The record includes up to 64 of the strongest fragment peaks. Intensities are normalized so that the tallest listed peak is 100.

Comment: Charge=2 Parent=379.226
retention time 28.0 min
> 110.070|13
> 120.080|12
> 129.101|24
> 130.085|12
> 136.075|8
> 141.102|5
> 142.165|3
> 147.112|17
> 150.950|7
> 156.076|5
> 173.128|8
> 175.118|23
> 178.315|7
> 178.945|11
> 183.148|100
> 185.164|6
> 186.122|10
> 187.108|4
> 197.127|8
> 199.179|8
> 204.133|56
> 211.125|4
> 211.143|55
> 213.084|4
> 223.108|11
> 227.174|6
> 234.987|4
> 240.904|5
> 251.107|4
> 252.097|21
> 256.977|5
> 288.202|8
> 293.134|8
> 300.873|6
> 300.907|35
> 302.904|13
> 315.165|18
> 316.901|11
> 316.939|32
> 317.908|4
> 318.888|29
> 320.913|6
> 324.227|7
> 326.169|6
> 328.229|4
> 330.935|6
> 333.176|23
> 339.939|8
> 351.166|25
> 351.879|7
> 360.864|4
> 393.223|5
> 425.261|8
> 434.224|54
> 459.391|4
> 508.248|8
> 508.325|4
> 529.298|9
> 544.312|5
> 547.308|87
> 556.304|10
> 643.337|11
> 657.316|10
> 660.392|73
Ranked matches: {"PLITEGK": "firm, 99%"}
Cleavages seen: 6 of 6
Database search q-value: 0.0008
Neutral mass: 756.437 Da
Residues whose order the peaks leave open: none
Annotation: a2 = 183.15, y5 = 547.31, y6 = 660.39, y2 = 204.13, b2 = 211.14, y4 = 434.22, y1-H2O = 129.10, y3 = 333.18, y3-H2O = 315.17, y1 = 147.11, y1-NH3 = 130.09, y2-H2O = 186.12, y5-H2O = 529.30, int(LI-CO) = 199.18, b3 = 324.23, int(LI) = 227.17, y2-NH3 = 187.11

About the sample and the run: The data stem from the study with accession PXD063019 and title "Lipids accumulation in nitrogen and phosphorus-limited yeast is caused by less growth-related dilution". Species in the dataset: Yarrowia lipolytica and Rhodotorula toruloides. The sample: strain: IFO0880; material: cells; method: label-free data-dependent acquisition, Orbitrap Fusion Lumos. Proteins were subjected to digestion with trypsin. For these spectra the fragmentation method was HCD.